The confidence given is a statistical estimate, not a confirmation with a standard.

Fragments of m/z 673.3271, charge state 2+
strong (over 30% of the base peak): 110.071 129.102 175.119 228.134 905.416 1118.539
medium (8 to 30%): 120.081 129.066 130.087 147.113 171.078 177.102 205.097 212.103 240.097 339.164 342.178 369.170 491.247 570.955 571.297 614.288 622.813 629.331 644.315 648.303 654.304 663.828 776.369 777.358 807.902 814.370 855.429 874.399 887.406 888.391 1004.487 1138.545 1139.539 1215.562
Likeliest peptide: INNVEQNDMLR
Chance of being right: 0.99
Mods: none | Formula: C54H92N18O20S | Explained intensity: 36% | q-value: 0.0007 | Order taken from the database: I1-N2, N7-L10
Ion assignments:
mz,ion
175.119,y1
648.303,y5
776.369,y6
905.416,y7
1004.487,y8
1118.539,y9
228.134,b2
342.178,b3
887.406,y7-H2O
888.391,y7-NH3
1215.562,y10-NH3

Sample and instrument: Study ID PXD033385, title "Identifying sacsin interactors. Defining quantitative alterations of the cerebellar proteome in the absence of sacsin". Species listed for the study: Homo sapiens and Mus musculus. The sample: strain: C57BL/6; material: cerebellum; genotype: Sacs knockout; extract: whole tissue lysate (8 M urea); method: Orbitrap Exploris 480. The digesting enzyme was trypsin. Fragmented using HCD.